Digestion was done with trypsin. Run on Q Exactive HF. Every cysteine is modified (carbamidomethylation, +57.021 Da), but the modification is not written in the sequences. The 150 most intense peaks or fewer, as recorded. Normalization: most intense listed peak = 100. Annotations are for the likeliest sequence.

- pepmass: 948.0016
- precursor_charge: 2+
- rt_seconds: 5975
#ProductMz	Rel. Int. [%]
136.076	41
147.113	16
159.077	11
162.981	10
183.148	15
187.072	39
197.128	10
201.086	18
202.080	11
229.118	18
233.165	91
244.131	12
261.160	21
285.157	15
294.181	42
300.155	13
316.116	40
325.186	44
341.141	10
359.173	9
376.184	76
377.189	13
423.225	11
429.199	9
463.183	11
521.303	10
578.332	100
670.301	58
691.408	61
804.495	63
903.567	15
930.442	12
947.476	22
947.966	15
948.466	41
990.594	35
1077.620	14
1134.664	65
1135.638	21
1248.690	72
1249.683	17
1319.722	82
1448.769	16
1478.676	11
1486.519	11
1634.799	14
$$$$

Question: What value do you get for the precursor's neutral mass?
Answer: 1893.989 Da, where the mass equals 2 times (m/z − 1.00728).

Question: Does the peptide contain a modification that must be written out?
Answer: None to report.

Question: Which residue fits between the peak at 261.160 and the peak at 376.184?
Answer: The interval measures 115.024 and matches aspartate (D), residue mass 115.027.

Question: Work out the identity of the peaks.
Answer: 147.113 = y1 +K | 294.181 = y2 +F | 521.303 = y4 +NL | 578.332 = y5 +G | 691.408 = y6 +L | 804.495 = y7 +L | 903.567 = y8 +V | 990.594 = y9 +S | 1077.620 = y10 +S | 1134.664 = y11 +G | 1248.690 = y12 +N | 1319.722 = y13 +A | 1448.769 = y14 +E | 261.160 = b2 +FL | 376.184 = b3 +D | 233.165 = a2 | 159.077 = int. DA-CO | 187.072 = int. DA | 201.086 = int. AE | 229.118 = int. LD | 285.157 = int. LGN | 300.155 = int. LDA | 429.199 = int. LDAE | 377.189 = b3 13C | 1249.683 = y12 13C

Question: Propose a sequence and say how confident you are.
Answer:
  FLDAEANGSSVLLGNLFK (0.99)

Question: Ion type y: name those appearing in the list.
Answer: y1, y2, y4, y5, y6, y7, y8, y9, y10, y11, y12, y13 and y14.

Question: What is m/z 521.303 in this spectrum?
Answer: m/z 521.303 represents y4, namely the last 4 residues (NLFK), charge 1+.